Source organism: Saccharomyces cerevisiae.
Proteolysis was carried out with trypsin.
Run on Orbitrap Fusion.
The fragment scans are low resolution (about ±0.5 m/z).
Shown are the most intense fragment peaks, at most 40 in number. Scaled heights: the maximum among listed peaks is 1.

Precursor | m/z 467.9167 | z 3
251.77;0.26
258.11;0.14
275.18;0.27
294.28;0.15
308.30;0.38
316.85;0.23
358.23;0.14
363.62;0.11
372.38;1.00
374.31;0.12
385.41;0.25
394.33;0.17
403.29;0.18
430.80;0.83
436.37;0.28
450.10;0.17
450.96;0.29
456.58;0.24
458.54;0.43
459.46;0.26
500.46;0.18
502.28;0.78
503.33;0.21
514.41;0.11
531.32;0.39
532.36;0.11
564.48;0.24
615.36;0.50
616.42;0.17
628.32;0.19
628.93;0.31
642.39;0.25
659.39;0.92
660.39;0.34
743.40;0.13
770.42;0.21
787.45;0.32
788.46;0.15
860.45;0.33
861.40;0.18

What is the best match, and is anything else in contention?
HHVQIQQQQQK
Confidence in the match: very strong

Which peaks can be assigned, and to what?
b4 2+ (251.77), y2 or b2 (275.18), b5 2+ (308.30), b6 2+ (372.38), b3 (374.31), y6 2+ (394.33), y3 (403.29), b7 2+ (436.37), y7 2+ (450.96), b8 2+ (500.46), b4 (502.28), b4 isotope (503.33), y4 (531.32), y4 isotope (532.36), y9 2+ or b9 2+ (564.48), b5 (615.36), b5 isotope (616.42), b10 2+ (628.32), y5-NH3 (642.39), y5 (659.39), y5 isotope (660.39), b6 (743.40), y6-NH3 (770.42), y6 (787.45), y6 isotope (788.46)

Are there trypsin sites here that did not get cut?
No missed cleavages.

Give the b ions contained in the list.
b3, b4, b5, b6, b7, b8 and b10.